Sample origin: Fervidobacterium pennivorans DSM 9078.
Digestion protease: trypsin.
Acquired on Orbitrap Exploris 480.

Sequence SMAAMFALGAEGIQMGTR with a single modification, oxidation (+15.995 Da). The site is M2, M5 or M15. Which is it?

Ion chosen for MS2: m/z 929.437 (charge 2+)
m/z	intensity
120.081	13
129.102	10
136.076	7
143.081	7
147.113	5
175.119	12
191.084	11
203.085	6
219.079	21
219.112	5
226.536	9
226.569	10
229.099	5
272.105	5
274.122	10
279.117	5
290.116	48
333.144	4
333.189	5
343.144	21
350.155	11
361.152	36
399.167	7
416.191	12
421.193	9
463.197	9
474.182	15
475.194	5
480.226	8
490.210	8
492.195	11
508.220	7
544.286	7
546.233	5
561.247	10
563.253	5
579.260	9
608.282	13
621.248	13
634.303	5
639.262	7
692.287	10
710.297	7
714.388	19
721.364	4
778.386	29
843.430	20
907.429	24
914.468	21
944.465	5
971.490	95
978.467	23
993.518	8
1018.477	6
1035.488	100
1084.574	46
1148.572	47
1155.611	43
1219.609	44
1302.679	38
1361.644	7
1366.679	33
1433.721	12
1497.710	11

M15, not M5, is consistent with y10 at 1035.488, y11 at 1148.572 and y12 at 1219.609. The signal assigned to b3 at 290.116, y10 at 1035.488 and y11 at 1148.572 is compatible with M15 and not with M2. The modification resides on M15; written in full, SMAAMFALGAEGIQM(+15.99)GTR.

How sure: 99%
Fragment ions: y1 175.12, y3 333.19, y4 480.23, y5 608.28, y6 721.36, y7 778.39, y8 907.43, y9 978.47, y10 1035.49, y11 1148.57, y12 1219.61, y13 1366.68, y14 1497.71, b2 219.08, b3 290.12, b4 361.15, b5 492.20, b6 639.26, b7 710.30, y4-NH3 463.20, y5-CH4SO 544.29, y7-CH4SO 714.39, y8-CH4SO 843.43, y9-CH4SO 914.47, y10-CH4SO 971.49, y11-CH4SO 1084.57, y12-CH4SO 1155.61, y13-CH4SO 1302.68, y14-CH4SO 1433.72, b3-H2O 272.11, b4-H2O 343.14, b5-H2O 474.18, b6-H2O 621.25, b7-H2O 692.29, a2 191.08, internal AA 143.08, internal MA 203.09, internal FA 219.11, internal MAA 274.12, internal MF 279.12, internal AMF 350.16, internal AAMF 421.19, Imm-F 120.08